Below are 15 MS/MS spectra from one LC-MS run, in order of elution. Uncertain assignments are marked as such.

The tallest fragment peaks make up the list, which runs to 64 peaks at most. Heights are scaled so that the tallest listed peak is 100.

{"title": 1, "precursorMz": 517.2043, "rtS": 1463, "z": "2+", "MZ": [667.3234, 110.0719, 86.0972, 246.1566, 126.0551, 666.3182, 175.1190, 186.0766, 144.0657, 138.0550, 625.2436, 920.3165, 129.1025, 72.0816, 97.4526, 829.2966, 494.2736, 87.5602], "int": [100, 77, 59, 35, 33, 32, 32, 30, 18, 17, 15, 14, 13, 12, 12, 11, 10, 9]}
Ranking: no peptide assigned

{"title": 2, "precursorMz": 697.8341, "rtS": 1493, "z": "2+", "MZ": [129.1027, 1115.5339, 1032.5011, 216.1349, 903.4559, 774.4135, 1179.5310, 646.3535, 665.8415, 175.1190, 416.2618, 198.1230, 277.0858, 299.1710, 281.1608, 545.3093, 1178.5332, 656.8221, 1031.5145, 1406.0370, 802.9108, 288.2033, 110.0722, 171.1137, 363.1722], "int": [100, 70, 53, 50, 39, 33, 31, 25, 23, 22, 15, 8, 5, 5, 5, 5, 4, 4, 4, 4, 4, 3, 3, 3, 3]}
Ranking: {"KSM[+15.9949]DQELDSAVR": "doubtful"}
Peak annotations: 175.1190 [y1]; 198.1230 [b2-H2O]; 216.1349 [b2]; 299.1710 [b3-CH4SO]; 363.1722 [b3]; 1032.5011 [y9]; 1115.5339 [y10-CH4SO]; 1179.5310 [y10]

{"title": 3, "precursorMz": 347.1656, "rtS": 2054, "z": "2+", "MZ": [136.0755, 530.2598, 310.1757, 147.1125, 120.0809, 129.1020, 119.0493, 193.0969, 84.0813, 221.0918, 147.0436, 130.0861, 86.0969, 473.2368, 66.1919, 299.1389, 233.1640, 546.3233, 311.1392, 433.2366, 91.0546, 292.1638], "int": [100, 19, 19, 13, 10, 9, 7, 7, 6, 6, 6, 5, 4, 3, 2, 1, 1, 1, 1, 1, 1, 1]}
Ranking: none found

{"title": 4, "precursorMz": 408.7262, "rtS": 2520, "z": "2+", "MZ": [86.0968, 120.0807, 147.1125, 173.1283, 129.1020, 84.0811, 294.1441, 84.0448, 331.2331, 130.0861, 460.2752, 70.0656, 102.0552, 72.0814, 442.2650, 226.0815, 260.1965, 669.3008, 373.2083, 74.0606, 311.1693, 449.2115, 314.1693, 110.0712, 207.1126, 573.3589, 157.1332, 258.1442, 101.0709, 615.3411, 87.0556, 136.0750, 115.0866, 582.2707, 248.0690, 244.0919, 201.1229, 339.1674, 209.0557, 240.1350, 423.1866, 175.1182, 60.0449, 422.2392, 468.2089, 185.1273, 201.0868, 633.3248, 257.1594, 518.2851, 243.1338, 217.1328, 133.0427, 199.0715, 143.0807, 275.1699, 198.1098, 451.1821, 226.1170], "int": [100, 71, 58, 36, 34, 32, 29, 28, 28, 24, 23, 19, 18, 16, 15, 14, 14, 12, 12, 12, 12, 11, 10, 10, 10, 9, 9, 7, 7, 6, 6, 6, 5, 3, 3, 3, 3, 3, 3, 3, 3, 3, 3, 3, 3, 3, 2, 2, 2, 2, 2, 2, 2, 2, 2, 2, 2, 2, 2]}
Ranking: {"ENIEAIK": "fairly confident"}
Peak annotations: 84.0448 [E-H2O immonium]; 84.0811 [K-NH3 immonium]; 86.0968 [L/I immonium]; 87.0556 [N immonium]; 102.0552 [a1]; 129.1020 [y1-H2O]; 130.0861 [y1-NH3]; 147.1125 [y1]; 157.1332 [int(AI-CO)]; 185.1273 [int(AI)]; 201.0868 [int(EA)]; 226.0815 [b2-H2O]; 243.1338 [int(IE)]; 244.0919 [b2]; 260.1965 [y2]; 314.1693 [int(IEA)]; 331.2331 [y3]; 339.1674 [b3-H2O]; 442.2650 [y4-H2O]; 460.2752 [y4]; 468.2089 [b4-H2O]; 573.3589 [y5]

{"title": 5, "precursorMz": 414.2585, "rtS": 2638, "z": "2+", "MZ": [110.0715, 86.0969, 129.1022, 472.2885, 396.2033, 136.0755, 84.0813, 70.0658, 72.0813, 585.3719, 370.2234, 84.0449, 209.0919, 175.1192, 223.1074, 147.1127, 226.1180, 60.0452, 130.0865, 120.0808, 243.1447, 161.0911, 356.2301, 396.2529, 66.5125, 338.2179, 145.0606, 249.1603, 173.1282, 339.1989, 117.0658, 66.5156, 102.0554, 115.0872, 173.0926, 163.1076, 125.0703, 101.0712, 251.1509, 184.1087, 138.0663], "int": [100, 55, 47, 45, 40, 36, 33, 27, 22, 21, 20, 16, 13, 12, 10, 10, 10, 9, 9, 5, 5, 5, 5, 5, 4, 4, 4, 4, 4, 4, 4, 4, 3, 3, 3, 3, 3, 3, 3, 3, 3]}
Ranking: no confident match

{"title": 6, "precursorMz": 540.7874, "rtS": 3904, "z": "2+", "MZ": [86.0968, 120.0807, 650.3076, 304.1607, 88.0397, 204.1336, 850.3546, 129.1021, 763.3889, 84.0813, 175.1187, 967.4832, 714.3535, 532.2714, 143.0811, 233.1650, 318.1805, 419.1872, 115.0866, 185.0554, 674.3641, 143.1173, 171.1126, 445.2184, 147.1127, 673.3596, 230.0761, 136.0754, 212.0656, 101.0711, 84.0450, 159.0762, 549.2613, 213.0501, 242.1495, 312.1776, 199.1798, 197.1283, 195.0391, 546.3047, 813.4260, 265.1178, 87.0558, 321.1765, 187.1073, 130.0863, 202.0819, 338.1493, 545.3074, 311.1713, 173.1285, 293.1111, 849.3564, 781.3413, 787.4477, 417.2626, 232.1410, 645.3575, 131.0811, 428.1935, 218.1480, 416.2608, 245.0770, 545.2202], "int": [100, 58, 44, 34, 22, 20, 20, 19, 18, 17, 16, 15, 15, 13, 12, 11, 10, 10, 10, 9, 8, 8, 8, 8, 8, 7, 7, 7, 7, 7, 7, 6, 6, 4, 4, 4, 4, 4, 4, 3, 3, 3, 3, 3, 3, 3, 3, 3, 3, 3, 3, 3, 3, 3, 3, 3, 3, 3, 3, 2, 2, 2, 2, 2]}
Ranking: {"LGFITNNSSK": "fairly confident"}
Peak annotations: 84.0813 [K-NH3 immonium]; 86.0968 [L/I immonium]; 87.0558 [N immonium]; 120.0807 [F immonium]; 129.1021 [y1-H2O]; 130.0863 [y1-NH3]; 143.1173 [a2]; 147.1127 [y1]; 171.1126 [b2]; 202.0819 [int(NS)]; 318.1805 [b3]; 321.1765 [y3]; 532.2714 [prec-NH3(2+)]; 549.2613 [y5]; 650.3076 [y6]; 763.3889 [y7]; 967.4832 [y9]

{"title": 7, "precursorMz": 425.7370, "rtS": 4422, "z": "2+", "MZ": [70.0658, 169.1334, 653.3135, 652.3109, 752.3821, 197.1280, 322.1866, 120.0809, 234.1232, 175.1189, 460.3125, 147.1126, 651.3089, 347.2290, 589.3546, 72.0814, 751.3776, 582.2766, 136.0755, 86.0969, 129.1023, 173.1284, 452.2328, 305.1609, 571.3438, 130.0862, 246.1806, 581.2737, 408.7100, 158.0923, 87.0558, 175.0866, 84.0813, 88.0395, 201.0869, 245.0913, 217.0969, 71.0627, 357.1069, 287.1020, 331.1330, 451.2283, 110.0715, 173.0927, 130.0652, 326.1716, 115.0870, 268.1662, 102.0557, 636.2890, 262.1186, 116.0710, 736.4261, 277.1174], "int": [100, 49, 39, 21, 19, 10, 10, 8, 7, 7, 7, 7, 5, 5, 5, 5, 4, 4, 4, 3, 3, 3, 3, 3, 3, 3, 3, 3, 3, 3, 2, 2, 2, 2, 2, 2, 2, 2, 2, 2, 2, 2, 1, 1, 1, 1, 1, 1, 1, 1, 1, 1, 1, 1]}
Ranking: {"NFEITVK": "fairly confident"}
Peak annotations: 72.0814 [V immonium]; 84.0813 [K-NH3 immonium]; 86.0969 [L/I immonium]; 87.0558 [a1]; 102.0557 [E immonium]; 120.0809 [F immonium]; 129.1023 [y1-H2O]; 130.0862 [y1-NH3]; 147.1126 [y1]; 234.1232 [a2]; 245.0913 [b2-NH3]; 246.1806 [y2]; 262.1186 [b2]; 347.2290 [y3]; 460.3125 [y4]; 571.3438 [y5-H2O]; 589.3546 [y5]; 736.4261 [y6]

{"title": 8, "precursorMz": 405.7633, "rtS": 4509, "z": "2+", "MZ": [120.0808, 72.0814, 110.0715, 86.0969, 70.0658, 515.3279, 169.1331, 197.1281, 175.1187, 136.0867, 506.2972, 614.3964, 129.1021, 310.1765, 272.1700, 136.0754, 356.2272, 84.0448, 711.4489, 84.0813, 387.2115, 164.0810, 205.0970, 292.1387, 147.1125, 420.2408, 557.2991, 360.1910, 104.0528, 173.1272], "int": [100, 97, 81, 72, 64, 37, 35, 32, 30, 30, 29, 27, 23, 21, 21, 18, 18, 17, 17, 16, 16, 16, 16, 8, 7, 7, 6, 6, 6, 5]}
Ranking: {"VPVNLLR": "leaning"}
Peak annotations: 70.0658 [P immonium]; 72.0814 [V immonium]; 86.0969 [L/I immonium]; 169.1331 [a2]; 175.1187 [y1]; 197.1281 [b2]; 356.2272 [y6(2+)]; 506.2972 [b5-NH3]; 515.3279 [y4]; 614.3964 [y5]; 711.4489 [y6]

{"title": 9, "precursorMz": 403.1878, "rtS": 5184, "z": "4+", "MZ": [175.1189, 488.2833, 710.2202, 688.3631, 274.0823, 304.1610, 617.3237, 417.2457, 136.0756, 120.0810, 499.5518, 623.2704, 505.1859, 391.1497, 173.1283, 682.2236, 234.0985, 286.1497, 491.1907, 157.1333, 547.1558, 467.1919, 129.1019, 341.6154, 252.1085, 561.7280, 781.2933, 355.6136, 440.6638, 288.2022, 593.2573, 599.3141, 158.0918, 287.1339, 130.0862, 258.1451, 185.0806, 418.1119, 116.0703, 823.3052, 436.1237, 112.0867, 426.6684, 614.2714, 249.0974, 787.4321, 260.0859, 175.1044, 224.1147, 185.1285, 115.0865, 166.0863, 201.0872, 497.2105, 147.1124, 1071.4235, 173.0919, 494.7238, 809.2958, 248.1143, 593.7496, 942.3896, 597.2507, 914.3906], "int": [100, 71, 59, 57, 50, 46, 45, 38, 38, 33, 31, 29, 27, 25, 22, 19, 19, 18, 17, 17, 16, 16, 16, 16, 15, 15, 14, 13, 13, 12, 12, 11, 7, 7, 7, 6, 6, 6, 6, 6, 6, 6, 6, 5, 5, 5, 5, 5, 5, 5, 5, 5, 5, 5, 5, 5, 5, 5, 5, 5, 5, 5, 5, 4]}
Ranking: none found

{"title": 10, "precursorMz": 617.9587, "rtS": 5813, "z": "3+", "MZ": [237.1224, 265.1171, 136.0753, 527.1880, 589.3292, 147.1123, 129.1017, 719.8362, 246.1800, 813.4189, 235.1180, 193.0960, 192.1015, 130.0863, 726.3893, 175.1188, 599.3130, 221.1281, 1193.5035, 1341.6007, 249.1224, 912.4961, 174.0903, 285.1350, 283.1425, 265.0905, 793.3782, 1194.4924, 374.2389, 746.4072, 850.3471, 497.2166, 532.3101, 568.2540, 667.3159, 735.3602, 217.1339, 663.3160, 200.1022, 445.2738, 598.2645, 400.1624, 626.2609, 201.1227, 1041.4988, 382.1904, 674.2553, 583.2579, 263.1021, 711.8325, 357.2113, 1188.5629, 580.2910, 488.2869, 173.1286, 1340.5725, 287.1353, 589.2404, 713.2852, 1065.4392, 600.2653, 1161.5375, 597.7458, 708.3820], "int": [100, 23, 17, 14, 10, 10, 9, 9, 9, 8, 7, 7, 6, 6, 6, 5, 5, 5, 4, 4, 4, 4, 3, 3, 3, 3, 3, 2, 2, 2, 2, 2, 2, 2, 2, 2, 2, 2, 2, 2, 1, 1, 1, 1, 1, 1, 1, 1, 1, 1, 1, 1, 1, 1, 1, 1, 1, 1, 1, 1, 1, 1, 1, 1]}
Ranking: unassigned

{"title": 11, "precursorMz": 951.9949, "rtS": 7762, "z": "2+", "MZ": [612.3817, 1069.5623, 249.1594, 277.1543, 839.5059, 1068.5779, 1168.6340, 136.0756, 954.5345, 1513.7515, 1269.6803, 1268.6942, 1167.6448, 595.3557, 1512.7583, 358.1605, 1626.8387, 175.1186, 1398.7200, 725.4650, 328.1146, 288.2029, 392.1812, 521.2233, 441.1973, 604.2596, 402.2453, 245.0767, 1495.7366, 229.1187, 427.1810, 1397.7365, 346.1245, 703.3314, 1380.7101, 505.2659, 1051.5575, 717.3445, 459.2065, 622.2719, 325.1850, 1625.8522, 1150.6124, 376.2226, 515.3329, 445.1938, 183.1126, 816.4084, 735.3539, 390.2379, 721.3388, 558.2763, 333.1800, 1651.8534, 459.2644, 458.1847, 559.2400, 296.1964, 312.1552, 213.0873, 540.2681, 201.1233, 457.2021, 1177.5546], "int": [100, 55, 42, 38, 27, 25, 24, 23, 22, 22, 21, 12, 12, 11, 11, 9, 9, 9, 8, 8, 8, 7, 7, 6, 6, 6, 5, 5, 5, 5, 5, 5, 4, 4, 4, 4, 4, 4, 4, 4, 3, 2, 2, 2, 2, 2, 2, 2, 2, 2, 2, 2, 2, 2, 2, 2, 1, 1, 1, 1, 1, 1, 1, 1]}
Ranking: no confident match
Some peaks fit a peptide that may have been co-isolated: LYIDETVNDNIPLNLR/2 at m/z 951.50, with 175.1186 [y1]; 277.1543 [b2]; 288.2029 [y2]; 390.2379 [b3]; 402.2453 [y3]; 505.2659 [b4]; 515.3329 [y4]; 612.3817 [y5]; 725.4650 [y6]; 735.3539 [b6]; 839.5059 [y7]; 954.5345 [y8]; 1068.5779 [y9]; 1167.6448 [y10]; 1268.6942 [y11]; 1397.7365 [y12]; 1512.7583 [y13]; 1625.8522 [y14]

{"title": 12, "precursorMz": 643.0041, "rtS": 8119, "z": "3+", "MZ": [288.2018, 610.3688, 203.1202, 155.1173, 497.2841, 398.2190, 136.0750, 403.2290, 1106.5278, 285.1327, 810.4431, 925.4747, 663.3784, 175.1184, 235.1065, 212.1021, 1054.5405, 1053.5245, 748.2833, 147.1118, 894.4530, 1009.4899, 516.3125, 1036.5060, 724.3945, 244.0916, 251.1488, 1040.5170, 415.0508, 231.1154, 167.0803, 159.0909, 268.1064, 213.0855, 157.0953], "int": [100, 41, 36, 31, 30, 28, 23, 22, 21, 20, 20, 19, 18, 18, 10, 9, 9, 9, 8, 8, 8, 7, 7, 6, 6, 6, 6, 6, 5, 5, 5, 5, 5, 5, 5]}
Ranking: {"FHLVIPNPDNYEEIVK": "confident"}
Peak annotations: 136.0750 [Y immonium]; 147.1118 [y1]; 285.1327 [b2]; 398.2190 [b3]; 497.2841 [b4]; 610.3688 [b5]; 894.4530 [y7]; 1009.4899 [y8]; 1106.5278 [y9]

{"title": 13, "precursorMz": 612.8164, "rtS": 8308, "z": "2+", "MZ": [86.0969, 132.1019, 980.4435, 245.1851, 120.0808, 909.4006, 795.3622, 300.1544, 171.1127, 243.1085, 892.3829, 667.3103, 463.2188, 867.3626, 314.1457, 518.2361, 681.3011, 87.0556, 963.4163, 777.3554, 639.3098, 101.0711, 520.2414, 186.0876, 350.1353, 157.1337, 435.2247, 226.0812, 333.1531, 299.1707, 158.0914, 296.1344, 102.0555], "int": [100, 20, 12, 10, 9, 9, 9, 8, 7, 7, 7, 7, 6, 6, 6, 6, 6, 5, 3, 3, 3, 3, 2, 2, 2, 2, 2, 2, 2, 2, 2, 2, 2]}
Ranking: unknown

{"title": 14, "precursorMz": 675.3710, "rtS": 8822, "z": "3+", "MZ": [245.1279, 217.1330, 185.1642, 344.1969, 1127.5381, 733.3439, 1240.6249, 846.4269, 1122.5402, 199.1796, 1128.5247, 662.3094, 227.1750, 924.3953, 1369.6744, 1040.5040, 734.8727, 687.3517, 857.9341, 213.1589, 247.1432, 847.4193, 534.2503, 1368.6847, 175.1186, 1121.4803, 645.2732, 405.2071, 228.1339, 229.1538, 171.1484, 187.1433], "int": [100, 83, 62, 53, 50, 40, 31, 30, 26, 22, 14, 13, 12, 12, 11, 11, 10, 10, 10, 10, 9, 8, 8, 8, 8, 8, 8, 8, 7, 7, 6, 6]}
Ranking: no reliable match
Some peaks fit a peptide that may have been co-isolated: LVPFVVQLSGHLAQETER/3 at m/z 675.04, with 175.1186 [y1]; 213.1589 [b2]; 405.2071 [y3]; 534.2503 [y4]; 662.3094 [y5]; 733.3439 [y6]; 846.4269 [y7]; 1127.5381 [y10]; 1240.6249 [y11]; 1368.6847 [y12]

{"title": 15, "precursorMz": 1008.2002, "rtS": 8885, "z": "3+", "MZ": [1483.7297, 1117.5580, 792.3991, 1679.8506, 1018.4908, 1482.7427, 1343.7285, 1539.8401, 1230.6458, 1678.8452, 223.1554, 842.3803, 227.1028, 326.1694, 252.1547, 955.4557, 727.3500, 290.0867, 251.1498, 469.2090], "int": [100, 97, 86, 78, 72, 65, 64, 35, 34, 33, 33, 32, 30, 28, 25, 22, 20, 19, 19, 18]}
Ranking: unknown

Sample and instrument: Enzymatic digestion was performed using trypsin. MS/MS acquired on Q Exactive Plus.